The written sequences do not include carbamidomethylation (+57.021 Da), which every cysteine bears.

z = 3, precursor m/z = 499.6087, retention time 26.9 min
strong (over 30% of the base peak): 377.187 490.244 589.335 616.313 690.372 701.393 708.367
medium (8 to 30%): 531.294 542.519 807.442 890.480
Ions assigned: y(6) at 690.372, b(6) at 708.367, y(5) at 589.335, y(8) at 890.480, b(7) at 807.442
Assignment: LVHQETVTVIDSR, probability 0.90
Modified residues: none; Calculated monoisotopic mass: 1495.7995 Da; Explained intensity: 48%; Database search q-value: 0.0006; Residues whose order the peaks leave open: L1-E5, V9-R13

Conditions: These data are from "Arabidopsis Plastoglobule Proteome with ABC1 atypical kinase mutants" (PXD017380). Organism(s): Arabidopsis thaliana. Proteolysis was carried out with trypsin. The peptides were measured on Q Exactive.